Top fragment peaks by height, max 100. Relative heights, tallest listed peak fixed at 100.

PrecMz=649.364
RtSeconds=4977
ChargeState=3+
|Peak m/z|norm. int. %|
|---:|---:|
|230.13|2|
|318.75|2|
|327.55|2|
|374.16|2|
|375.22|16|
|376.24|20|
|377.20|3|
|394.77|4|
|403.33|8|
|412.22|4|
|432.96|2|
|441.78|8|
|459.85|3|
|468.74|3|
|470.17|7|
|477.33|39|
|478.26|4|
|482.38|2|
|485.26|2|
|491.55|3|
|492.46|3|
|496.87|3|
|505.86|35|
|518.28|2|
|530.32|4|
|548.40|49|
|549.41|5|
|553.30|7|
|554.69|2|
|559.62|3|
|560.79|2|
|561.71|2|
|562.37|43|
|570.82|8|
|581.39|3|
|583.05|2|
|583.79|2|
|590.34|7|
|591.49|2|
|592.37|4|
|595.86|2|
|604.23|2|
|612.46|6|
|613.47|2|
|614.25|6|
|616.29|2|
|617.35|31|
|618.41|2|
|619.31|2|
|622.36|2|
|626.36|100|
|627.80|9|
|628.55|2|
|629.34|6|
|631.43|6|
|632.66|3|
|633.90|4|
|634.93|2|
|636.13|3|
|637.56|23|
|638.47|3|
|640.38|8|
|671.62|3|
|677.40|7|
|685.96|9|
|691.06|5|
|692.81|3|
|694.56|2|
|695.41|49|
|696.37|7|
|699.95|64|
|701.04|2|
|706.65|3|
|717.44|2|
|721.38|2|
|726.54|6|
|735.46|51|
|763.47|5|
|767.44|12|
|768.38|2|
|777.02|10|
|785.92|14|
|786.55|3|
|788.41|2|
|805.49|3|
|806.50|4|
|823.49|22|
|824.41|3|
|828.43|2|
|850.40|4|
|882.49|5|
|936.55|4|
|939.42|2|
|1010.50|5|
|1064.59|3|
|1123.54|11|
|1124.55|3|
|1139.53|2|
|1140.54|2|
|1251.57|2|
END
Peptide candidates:
#1 (tmt)-DHATLN(deam)GALQFATK(tmt) (almost certain)
PTMs: a TMT 6/10/11-plex tag on the N-terminus, deamidation on N6 and a TMT 6/10/11-plex tag on K14 | Molecular formula: C81[13C]8H142N20[15N]2O26 | Theoretical neutral mass: 1945.0675 Da | Organism: Homo sapiens | Precursor neutral mass: 1945.070 Da
Matched peaks:
ion	m/z
b_10²⁺	626.36
b_11²⁺	699.95
b_12²⁺	735.46
y_4	695.41
y_3	548.40
b_9²⁺	562.37
y_2	477.33
b_8²⁺	505.86
b_10-H2O²⁺	617.35
y_5	823.49
y_1	376.24
b_5-H2O²⁺	375.22
b_13²⁺	785.92
b_5	767.44
b_9	1123.54
b_13-H2O²⁺	777.02
b_6²⁺	441.78
y_4-H2O	677.40
y_9²⁺	590.34
b_3	553.30
y_4 iso1	696.37
b_8	1010.50
y_3 iso1	549.41
b_6	882.49
y_3-H2O	530.32
y_2 iso1	478.26
y_6	936.55
y_5-NH3	806.50
y_5 iso1	824.41
y_5-H2O	805.49
y_8	1064.59
y_1 iso1	377.20
b_9 iso1	1124.55
b_7	939.42
b_10	1251.57
b_5 iso1	768.38

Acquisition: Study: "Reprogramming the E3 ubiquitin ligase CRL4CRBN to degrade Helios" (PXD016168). Taxon: Homo sapiens. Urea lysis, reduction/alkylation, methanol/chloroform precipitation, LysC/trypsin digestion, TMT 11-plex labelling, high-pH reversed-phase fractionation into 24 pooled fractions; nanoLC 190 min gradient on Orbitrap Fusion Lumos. Sample conditions: run type: fraction series; strain: Jurkat; material: cells; health: T-cell acute lymphoblastic leukemia cell line; time: 4 hours; tmt channels: vehicle (DMSO) x3, ALV1 1 µM, ALV2 1 µM; fraction: 2. Proteins were proteolysed with trypsin. These are CID spectra acquired on Orbitrap Fusion Lumos. The fragment scans are low resolution (about ±0.5 m/z).